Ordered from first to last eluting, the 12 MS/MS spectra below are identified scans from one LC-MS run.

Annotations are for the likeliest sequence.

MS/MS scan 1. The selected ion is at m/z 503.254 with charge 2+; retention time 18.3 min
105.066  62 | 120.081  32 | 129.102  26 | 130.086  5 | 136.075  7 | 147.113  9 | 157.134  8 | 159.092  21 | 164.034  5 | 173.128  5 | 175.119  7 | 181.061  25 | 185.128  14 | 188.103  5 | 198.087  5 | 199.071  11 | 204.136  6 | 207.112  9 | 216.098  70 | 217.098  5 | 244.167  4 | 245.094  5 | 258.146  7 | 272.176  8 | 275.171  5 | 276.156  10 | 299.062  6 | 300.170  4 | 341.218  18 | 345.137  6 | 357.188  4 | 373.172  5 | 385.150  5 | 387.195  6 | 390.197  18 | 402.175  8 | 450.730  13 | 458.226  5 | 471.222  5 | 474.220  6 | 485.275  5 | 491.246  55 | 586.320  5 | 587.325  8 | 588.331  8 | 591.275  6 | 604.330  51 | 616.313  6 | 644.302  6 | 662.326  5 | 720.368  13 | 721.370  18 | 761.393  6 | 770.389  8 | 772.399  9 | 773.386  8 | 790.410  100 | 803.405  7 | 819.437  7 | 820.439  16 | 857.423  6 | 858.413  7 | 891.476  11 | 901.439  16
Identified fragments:
y1	147.113
y2	276.156
y3	390.197
y4	491.246
y5	604.330
y6	790.410
b2	216.098
b3	402.175
b5	616.313
y1-H2O	129.102
y1-NH3	130.086
y2-H2O	258.146
y3-NH3	373.172
y4-NH3	474.220
y5-H2O	586.320
y6-H2O	772.399
y6-NH3	773.386
y6-NH3(2+)	387.195
y7-NH3	901.439
y7-H2O(2+)	450.730
b2-H2O	198.087
b2-NH3	199.071
b3-NH3	385.150
a2	188.103
int WL-CO	272.176
int WL	300.170
int TNE	345.137
int LTNE	458.226
Imm-W	159.092
b2 iso1	217.098
Sequence: SQWLTNEK, probability 0.99
Backbone bonds with an ion: 6 of 7
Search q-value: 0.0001
Source protein: Riboflavin biosynthesis protein RibD (Amuc_0813, B2UQB1)
Protein's organism: Akkermansia muciniphila
Order taken from the database: S1-Q2

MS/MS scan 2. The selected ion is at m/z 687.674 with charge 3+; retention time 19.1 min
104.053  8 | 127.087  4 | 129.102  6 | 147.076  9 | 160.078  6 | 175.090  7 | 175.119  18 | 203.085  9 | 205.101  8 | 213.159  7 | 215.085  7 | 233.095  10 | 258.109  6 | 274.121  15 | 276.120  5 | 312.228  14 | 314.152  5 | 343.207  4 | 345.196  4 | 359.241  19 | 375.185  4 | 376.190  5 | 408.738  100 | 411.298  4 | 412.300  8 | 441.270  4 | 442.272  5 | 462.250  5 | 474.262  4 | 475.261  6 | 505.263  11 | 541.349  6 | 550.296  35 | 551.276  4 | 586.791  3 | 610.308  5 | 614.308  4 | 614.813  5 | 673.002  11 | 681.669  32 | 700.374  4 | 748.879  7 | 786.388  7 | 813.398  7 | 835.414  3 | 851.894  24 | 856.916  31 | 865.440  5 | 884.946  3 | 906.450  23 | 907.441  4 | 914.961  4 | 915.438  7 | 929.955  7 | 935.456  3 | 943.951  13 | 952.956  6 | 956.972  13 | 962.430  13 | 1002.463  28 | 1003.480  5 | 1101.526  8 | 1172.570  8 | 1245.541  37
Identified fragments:
y1	175.119
y3	359.241
y7(2+)	408.738
y10(2+)	550.296
y11(2+)	614.813
y16(2+)	914.961
y16(3+)	610.308
b2	233.095
b8	962.430
b11	1245.541
b15(2+)	851.894
b17(2+)	943.951
y6-NH3	700.374
y13-NH3(2+)	748.879
y14-NH3(2+)	813.398
y15-NH3(2+)	856.916
y16-NH3(2+)	906.450
y17-NH3(2+)	956.972
b2-H2O	215.085
b3-H2O	314.152
a2	205.101
parent-H2O(3+)	681.669
int VSR	343.207
Imm-M	104.053
Sequence: MTVSEEREPADVSRDLAR, probability 0.90
Backbone bonds with an ion: 6 of 17
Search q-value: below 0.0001
Source protein: Adenylate kinase (adk, B2UQN1)
Protein's organism: Akkermansia muciniphila
Order taken from the database: M1-T2, V3-R7, P9-D11, V12-D15, L16-A17
Another precursor seems to contribute: AMAVSETAWGSHK/2 at m/z 687.83, with b2 203.085, b3 274.121, y5 614.308, y7 786.388, y8 915.438, y9 1002.463, y10 1101.526, y11 1172.570

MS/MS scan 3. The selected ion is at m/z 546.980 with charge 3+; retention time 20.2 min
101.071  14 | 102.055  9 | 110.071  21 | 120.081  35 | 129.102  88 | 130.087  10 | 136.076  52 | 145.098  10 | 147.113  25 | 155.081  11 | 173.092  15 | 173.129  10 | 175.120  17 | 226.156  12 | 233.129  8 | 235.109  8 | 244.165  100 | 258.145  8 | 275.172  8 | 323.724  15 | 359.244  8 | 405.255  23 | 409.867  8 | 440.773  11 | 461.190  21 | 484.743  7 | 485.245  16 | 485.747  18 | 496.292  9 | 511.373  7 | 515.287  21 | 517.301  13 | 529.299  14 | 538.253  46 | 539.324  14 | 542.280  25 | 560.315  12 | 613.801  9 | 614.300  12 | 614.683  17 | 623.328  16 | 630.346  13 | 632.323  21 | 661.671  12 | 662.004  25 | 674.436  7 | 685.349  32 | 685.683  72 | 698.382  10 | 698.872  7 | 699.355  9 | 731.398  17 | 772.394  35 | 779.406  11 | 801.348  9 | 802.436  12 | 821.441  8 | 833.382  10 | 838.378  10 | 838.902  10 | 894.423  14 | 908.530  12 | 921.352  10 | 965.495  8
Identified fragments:
y1	147.113
y2	244.165
y5	529.299
y6	630.346
y7	731.398
y8	802.436
y9	965.495
b4	511.373
b5	674.436
b7	908.530
b12(2+)	698.382
y1-H2O	129.102
y1-NH3	130.087
y2-H2O	226.156
b8-H2O(2+)	496.292
Imm-Y	136.076
Sequence: RLKIYYATTAVDPK, probability 0.99
Backbone bonds with an ion: 8 of 13
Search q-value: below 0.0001
Source protein: GTPase Der (der, B2UMV5)
Protein's organism: Akkermansia muciniphila
Order taken from the database: R1-I4, A10-D12

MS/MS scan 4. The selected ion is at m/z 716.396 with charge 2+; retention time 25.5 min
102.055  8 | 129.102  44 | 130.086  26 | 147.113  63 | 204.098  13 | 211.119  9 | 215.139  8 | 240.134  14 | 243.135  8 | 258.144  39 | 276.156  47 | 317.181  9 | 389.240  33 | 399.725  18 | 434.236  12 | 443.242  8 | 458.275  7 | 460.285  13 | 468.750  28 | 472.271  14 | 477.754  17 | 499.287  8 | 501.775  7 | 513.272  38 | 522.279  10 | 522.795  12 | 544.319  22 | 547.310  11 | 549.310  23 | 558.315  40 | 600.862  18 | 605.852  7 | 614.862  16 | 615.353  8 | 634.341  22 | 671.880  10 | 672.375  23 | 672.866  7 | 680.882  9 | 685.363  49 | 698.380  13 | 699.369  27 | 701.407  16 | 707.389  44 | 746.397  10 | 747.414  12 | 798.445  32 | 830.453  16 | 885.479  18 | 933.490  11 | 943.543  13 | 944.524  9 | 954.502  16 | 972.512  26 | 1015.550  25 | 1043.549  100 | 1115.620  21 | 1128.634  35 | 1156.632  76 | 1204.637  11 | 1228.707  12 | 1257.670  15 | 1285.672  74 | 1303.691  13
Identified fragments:
y1	147.113
y2	276.156
y3	389.240
y5	547.310
y6	634.341
y9	933.490
y12	1204.637
y13(2+)	680.882
b7	685.363
b8	798.445
b8(2+)	399.725
b9	885.479
b9(2+)	443.242
b10	972.512
b11	1043.549
b11(2+)	522.279
b12	1156.632
b13	1285.672
y1-H2O	129.102
y1-NH3	130.086
y2-H2O	258.144
b2-NH3	211.119
b9-H2O(2+)	434.236
b10-H2O	954.502
b10-H2O(2+)	477.754
b11-H2O(2+)	513.272
a11	1015.550
a12	1128.634
parent-H2O(2+)	707.389
int EI-CO	215.139
int EI	243.135
Imm-E	102.055
Sequence: ARASLGEISSALEK, probability 0.99
Backbone bonds with an ion: 10 of 13
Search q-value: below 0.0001
Source protein: methylmalonyl-CoA mutase (Amuc_1983, B2UNS8)
Protein's organism: Akkermansia muciniphila
Order taken from the database: A3-L5, G6-E7
Another precursor seems to contribute: RAMTKLEITAINA/2 at m/z 716.40, with y2 204.098, y3 317.181, b7 830.453, b8 943.543, b10 1115.620, b11 1228.707

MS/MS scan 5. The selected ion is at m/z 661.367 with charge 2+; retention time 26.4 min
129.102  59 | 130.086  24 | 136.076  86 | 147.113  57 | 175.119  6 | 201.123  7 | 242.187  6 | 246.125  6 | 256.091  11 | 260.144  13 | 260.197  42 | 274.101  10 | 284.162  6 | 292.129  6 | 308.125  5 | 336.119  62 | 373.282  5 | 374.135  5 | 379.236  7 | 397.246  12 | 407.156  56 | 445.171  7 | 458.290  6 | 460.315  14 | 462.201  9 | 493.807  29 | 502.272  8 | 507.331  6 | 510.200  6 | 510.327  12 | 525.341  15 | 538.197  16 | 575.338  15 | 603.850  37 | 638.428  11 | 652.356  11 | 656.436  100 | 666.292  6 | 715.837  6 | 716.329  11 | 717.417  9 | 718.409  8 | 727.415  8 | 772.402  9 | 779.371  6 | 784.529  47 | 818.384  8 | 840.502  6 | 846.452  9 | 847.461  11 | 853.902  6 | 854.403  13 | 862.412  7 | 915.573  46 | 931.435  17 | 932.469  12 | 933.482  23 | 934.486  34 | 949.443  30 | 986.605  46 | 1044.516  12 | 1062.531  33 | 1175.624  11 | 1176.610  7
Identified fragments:
y1	147.113
y2	260.197
y3	373.282
y4	460.315
y6	656.436
y7	784.529
y8	915.573
y8(2+)	458.290
y9	986.605
y9(2+)	493.807
y10(2+)	575.338
y11(2+)	603.850
b3	336.119
b4	407.156
b5	538.197
b6	666.292
b8	862.412
b9	949.443
b10	1062.531
b11	1175.624
y1-H2O	129.102
y1-NH3	130.086
y2-H2O	242.187
y6-H2O	638.428
b9-H2O	931.435
b10-H2O	1044.516
a3	308.125
a5	510.200
parent-H2O(2+)	652.356
int SI	201.123
int MK	260.144
int PVS	284.162
int GYA	292.129
int PVSI	397.246
int PVSIL	510.327
Imm-Y	136.076
Sequence: DGYAMKPVSILK, probability 0.99
Backbone bonds with an ion: 10 of 11
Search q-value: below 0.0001
Source protein: General substrate transporter (Amuc_0419, B2UNE5)
Protein's organism: Akkermansia muciniphila
Order taken from the database: P7-V8

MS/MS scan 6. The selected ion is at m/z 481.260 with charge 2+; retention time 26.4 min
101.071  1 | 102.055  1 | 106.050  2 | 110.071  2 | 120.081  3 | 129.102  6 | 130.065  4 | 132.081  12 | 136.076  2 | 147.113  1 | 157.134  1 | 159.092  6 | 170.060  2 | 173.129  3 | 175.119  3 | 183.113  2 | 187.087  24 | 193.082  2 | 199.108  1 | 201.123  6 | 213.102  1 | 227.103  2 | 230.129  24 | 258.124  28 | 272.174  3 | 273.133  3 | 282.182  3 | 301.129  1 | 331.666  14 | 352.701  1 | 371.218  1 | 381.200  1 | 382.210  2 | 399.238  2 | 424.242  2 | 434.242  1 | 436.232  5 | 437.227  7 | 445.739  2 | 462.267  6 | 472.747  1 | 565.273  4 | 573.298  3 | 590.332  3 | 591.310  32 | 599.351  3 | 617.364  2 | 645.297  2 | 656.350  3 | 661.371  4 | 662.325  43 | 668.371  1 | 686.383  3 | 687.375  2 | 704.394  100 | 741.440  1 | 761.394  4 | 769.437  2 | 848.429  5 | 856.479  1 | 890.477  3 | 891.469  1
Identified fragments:
y1	106.050
y2	193.082
y4	462.267
y5	591.310
y6	704.394
y6(2+)	352.701
y7	890.477
y7(2+)	445.739
b2	258.124
b5	656.350
b6	769.437
y5-H2O	573.298
y6-H2O	686.383
y7-NH3(2+)	437.227
a2	230.129
a6	741.440
parent-NH3(2+)	472.747
int LS-CO	173.129
int LS-H2O	183.113
int LS	201.123
int IER	399.238
Imm-E	102.055
Imm-W	159.092
Sequence: AWIERLSS, probability 0.99
Backbone bonds with an ion: 7 of 7
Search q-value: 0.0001
Source protein: Transposase IS200-like domain-containing protein (Amuc_2050, B2UP89)
Protein's organism: Akkermansia muciniphila
Order taken from the database: none

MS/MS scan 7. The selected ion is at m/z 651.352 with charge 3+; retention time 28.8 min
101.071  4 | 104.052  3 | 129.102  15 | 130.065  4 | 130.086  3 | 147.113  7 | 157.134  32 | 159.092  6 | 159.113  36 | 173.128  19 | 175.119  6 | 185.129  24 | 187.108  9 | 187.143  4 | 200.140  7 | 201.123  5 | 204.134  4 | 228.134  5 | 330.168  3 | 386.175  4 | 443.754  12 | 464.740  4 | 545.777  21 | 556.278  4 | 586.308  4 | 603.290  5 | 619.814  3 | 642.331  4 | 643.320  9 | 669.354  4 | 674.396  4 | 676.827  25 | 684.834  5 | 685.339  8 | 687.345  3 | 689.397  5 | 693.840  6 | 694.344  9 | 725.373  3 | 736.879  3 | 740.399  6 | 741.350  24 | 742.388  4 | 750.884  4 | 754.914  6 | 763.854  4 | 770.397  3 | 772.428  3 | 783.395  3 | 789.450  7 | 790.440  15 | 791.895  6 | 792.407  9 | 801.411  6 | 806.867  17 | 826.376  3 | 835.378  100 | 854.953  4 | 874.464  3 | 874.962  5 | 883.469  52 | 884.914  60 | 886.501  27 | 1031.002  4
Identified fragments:
y1	147.113
y12(2+)	689.397
y13(2+)	754.914
y14(2+)	790.440
y15(2+)	854.953
y16(2+)	883.469
b2	187.108
y1-H2O	129.102
y1-NH3	130.086
y16-H2O(2+)	874.464
y16-NH3(2+)	874.962
a2	159.113
int ESL	330.168
Imm-Q	101.071
Imm-M	104.052
Sequence: SVGEAMAIGRTFKESLQK, probability 0.90
Backbone bonds with an ion: 6 of 17
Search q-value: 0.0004
Source protein: Carbamoyl phosphate synthase large chain (carB, B2URJ1)
Protein's organism: Akkermansia muciniphila
Order taken from the database: S1-V2, A7-Q17

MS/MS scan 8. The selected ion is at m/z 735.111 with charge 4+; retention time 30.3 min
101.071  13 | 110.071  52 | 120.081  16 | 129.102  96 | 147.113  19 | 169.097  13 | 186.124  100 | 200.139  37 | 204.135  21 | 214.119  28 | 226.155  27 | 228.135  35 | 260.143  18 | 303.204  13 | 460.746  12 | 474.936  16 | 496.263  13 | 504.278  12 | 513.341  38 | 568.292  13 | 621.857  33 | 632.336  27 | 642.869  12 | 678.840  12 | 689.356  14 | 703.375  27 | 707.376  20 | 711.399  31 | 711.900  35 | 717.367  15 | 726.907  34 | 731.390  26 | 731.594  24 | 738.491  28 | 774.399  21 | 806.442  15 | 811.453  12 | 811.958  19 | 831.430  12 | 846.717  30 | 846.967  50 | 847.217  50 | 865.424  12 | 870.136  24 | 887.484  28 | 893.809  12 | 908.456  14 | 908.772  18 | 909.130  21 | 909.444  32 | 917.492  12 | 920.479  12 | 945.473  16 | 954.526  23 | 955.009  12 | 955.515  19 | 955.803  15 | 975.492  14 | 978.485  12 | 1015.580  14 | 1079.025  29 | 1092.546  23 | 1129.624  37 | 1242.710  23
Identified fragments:
y4	504.278
y5	632.336
y6	703.375
y7	831.430
y8	945.473
y9	1092.546
y16(2+)	908.456
y19(2+)	1079.025
y24(3+)	908.772
b2	214.119
a2	186.124
Imm-Q	101.071
Imm-H	110.071
Imm-F	120.081
Sequence: NVMVSLHPEDSGIHETVFNQAQELSR, probability 0.90
Backbone bonds with an ion: 9 of 25
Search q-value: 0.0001
Source protein: Sulfite reductase (NADPH) (Amuc_1294, B2URN3)
Protein's organism: Akkermansia muciniphila
Order taken from the database: N1-V2, M3-H7, P8-D10, S11-V17, E23-R26
Another precursor seems to contribute: GTLKGYSVNAASEGKDALGEVTVHVDFGQPKPIVGK/5 at m/z 734.59, with y1 147.113, y2 204.135, y3 303.204, y5 513.341, b7 707.376, y7 738.491, b8 806.442, b9 920.479

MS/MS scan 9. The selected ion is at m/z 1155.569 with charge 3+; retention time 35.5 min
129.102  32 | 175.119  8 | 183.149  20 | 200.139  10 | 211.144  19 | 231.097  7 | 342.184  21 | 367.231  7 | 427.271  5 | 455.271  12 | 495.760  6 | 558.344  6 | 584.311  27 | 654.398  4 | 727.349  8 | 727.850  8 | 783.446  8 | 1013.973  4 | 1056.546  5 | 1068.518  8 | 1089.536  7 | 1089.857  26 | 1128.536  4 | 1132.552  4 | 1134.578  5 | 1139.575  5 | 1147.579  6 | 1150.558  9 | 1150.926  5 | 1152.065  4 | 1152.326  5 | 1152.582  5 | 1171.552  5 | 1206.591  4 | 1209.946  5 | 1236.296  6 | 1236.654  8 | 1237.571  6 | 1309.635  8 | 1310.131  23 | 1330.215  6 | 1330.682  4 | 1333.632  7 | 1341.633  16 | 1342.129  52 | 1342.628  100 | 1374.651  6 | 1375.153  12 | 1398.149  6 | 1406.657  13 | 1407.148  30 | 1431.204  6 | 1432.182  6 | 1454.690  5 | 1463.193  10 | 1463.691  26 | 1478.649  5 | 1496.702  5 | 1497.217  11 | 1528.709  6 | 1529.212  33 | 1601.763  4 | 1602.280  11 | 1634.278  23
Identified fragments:
y1	175.119
y4	558.344
y8(2+)	495.760
y12(2+)	727.349
y24(2+)	1341.633
b2	200.139
b6	654.398
b7	783.446
b21(2+)	1152.065
y24-CH4SO(2+)	1309.635
y12(2+) iso1	727.850
y24-CH4SO(2+) iso1	1310.131
Sequence: AKPIMLEPIMSVEASTPTDYQGDIM[+15.9949]GDLNRR, probability 0.90
Backbone bonds with an ion: 8 of 30
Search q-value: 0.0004
Source protein: Elongation factor G (fusA, B2UMU2)
Protein's organism: Akkermansia muciniphila
Order taken from the database: A1-K2, P3-L6, P8-D19, Y20-Q21, G22-D23, I24-D27, L28-R30

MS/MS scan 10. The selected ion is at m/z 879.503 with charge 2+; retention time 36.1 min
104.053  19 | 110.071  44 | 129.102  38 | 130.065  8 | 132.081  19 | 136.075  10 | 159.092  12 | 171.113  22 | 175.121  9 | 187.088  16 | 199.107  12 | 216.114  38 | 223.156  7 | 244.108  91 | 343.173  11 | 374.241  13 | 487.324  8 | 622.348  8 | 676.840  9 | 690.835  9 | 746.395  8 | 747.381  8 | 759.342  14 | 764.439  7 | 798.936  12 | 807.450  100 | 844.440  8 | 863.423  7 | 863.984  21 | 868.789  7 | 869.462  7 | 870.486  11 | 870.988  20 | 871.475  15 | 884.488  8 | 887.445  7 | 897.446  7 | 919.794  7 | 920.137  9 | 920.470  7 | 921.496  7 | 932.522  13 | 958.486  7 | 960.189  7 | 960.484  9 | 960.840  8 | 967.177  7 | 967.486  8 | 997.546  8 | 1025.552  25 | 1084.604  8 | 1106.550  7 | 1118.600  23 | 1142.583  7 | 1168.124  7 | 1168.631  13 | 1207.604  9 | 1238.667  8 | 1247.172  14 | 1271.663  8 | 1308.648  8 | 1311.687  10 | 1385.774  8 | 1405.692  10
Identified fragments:
y4	374.241
y5	487.324
b3	343.173
b7	759.342
b8	887.445
b9	958.486
b12	1271.663
y1-H2O	129.102
parent-H2O(2+)	870.486
parent-NH3(2+)	870.988
Imm-M	104.053
Sequence: RADGMLDKASILLGLGK, probability 0.90
Backbone bonds with an ion: 6 of 16
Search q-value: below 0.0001
Source protein: Tetratricopeptide TPR_2 repeat protein (Amuc_1240, B2URI0)
Protein's organism: Akkermansia muciniphila
Order taken from the database: R1-D3, G4-D7, S10-L12, G14-K17

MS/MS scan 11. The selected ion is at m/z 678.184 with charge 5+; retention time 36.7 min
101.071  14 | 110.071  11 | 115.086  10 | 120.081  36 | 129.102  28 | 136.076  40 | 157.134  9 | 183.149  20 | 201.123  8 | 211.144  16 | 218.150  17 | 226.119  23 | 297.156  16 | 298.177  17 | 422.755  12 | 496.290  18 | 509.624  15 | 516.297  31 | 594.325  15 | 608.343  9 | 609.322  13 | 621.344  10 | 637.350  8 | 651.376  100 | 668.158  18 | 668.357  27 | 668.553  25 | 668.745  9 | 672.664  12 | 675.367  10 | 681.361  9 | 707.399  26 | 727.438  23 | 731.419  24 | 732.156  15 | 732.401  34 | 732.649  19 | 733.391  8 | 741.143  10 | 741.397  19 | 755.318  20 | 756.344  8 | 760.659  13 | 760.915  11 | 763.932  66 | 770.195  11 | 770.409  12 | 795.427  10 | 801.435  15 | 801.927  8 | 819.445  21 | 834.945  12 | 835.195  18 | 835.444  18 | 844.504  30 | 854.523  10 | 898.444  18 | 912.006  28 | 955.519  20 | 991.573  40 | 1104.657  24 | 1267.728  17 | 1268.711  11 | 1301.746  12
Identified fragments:
y2	218.150
y8	854.523
y13	1301.746
y13(2+)	651.376
y15(2+)	763.932
y15(3+)	509.624
y18(2+)	912.006
y18(3+)	608.343
y19(2+)	955.519
y19(3+)	637.350
y21(3+)	707.399
b7	731.419
b8	844.504
b8(2+)	422.755
b9	991.573
b9(2+)	496.290
b10	1104.657
b11	1267.728
y1-H2O	129.102
y2-NH3	201.123
y3-NH3	298.177
y16-NH3(2+)	819.445
int PL-CO	183.149
int PL	211.144
int QP	226.119
int PAQ	297.156
int PLSPAQ	594.325
Imm-Q	101.071
Imm-H	110.071
Imm-F	120.081
Imm-Y	136.076
Sequence: LRGFGTVLFLYPLSPAQPQPAAAHAQALRPAK, probability 0.90
Backbone bonds with an ion: 11 of 31
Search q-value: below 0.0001
Source protein: Uncharacterized protein (Amuc_2112, B2UPP3)
Protein's organism: Akkermansia muciniphila
Order taken from the database: L1-V7, P12-L13, P15-Q17, P18-Q19, P20-H24, A25-P30, A31-K32

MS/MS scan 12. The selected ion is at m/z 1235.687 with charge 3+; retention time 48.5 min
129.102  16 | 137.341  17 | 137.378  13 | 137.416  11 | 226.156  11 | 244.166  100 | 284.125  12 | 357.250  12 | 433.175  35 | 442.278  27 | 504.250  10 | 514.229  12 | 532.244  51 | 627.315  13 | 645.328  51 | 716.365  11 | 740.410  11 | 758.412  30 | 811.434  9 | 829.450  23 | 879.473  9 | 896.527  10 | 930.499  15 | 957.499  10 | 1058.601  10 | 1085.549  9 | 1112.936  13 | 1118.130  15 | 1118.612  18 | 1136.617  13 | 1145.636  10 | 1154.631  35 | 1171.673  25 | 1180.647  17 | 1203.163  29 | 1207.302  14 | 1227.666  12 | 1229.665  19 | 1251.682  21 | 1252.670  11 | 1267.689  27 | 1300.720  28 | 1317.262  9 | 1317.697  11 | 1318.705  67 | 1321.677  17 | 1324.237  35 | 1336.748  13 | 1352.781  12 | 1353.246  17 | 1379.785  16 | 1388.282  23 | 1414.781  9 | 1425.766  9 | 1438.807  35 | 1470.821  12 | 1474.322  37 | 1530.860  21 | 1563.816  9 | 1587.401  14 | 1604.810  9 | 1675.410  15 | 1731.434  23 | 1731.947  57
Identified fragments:
y2	244.166
y3	357.250
y10	1180.647
y11	1251.682
y12	1379.785
y16(2+)	896.527
y23(2+)	1203.163
y24(2+)	1267.689
y25(2+)	1324.237
y26(2+)	1388.282
y27(2+)	1438.807
y28(2+)	1474.322
y29(2+)	1530.860
y30(2+)	1587.401
b4	433.175
b5	532.244
b6	645.328
b7	758.412
b8	829.450
b9	930.499
b10	1058.601
b11	1171.673
b12	1300.720
b14	1470.821
b19(2+)	957.499
b33(2+)	1731.434
y1-H2O	129.102
y2-H2O	226.156
b5-H2O	514.229
b6-H2O	627.315
b7-H2O	740.410
b8-H2O	811.434
a5	504.250
parent-H2O(3+)	1229.665
b33(2+) iso1	1731.947
Sequence: ATMEVILATKIEGLGAEADLVTVKAGYGRNYLIPK, probability 0.90
Backbone bonds with an ion: 16 of 34
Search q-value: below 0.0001
Source protein: Large ribosomal subunit protein bL9 (rplI, B2URE5)
Protein's organism: Akkermansia muciniphila
Order taken from the database: A1-E4, G13-L14, G15-D19, L20-V23, G26-L32, P34-K35

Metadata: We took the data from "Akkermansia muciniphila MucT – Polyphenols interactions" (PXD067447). Sample source (organism): Akkermansia muciniphila ATCC BAA-835. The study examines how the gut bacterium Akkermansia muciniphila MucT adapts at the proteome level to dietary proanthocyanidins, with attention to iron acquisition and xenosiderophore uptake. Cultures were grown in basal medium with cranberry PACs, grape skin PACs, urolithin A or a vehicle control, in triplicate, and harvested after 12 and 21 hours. Recorded for this sample: strain: MucT (ATCC BAA-835); material: cells; medium: basal medium; treatment: vehicle control; time: 12 h. Enzymatic digestion was performed using trypsin. Measured on Orbitrap Exploris 480 (HCD).